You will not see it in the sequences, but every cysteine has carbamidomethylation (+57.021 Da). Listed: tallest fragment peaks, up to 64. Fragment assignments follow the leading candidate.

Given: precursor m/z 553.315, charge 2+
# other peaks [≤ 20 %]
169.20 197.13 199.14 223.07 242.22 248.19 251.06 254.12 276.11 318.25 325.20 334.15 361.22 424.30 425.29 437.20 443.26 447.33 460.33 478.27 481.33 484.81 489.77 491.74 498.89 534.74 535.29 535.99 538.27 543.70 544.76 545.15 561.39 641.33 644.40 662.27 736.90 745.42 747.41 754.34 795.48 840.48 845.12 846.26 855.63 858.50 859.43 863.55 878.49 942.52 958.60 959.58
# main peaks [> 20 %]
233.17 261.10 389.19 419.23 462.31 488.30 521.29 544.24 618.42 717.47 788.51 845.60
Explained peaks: y_2 = 248.19 | y_3 = 361.22 | y_4 = 462.31 | y_5 = 561.39 | y_6 = 618.42 | y_7 = 717.47 | y_8 = 788.51 | y_9 = 845.60 | y_10 = 958.60 | b_2 = 261.10 | b_3 = 318.25 | b_4 = 389.19 | b_5 = 488.30 | b_7 = 644.40 | b_8 = 745.42 | b_9 = 858.50 | b_10 = 959.58 | b_9-18 = 840.48 | a_2 = 233.17 | a_5 = 460.33 | prec-18^2+ = 544.24 | b_9 iso1 = 859.43
Assignment: M[Oxidation]LGAVGVTLTK (99%)
Modified residues: oxidation on M1; Calculated mass: 1104.6213 Da; Backbone bonds with an ion: 10 of 10; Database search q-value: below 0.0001; Protein: Tr-type G domain-containing protein (AB1Y20_000861, A0AB34K9V7); Position in protein: 307-317; Species: Prymnesium parvum; Neutral mass: 1104.615 Da

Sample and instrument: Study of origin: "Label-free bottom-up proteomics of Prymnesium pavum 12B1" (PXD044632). Species of origin: Prymnesium parvum. Sample conditions: strain: 12B1; material: lyophilized cell pellet; extract: tryptic peptides (urea/SDS lysate). The protease here was trypsin. Run on Orbitrap Fusion, fragmented with CID. Fragment tolerance: 0.5 m/z.